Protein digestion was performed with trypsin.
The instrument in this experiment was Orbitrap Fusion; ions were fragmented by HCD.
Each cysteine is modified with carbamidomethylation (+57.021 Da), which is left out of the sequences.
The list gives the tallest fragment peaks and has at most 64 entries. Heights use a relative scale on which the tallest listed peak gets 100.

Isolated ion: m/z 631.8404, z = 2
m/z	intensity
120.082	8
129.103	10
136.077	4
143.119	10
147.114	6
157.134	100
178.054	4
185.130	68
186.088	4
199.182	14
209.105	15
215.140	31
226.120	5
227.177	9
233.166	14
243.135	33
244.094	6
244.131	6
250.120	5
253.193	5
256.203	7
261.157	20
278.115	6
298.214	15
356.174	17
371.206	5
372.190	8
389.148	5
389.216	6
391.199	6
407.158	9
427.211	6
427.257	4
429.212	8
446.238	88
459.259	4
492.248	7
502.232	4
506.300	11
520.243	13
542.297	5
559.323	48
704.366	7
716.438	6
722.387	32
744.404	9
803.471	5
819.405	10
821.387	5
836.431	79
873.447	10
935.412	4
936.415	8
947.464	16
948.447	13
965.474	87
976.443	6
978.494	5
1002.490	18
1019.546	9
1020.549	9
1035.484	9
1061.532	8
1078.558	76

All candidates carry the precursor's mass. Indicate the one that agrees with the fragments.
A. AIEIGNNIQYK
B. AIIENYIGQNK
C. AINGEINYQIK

B.

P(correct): 99%
What each peak is:
147.114 → y1
261.157 → y2
389.216 → y3
446.238 → y4
559.323 → y5
722.387 → y6
836.431 → y7
965.474 → y8
1078.558 → y9
185.130 → b2
298.214 → b3
427.257 → b4
704.366 → b6
129.103 → y1-H2O
244.131 → y2-NH3
371.206 → y3-H2O
372.190 → y3-NH3
429.212 → y4-NH3
542.297 → y5-NH3
819.405 → y7-NH3
947.464 → y8-H2O
948.447 → y8-NH3
1061.532 → y9-NH3
157.134 → a2
186.088 → int GQ
199.182 → int II-CO
215.140 → int IE-CO
227.177 → int II
243.135 → int IE
244.094 → int EN
250.120 → int NY-CO
278.115 → int NY
389.148 → int ENY-H2O
391.199 → int NYI
407.158 → int ENY
520.243 → int IENY
136.077 → imm. Y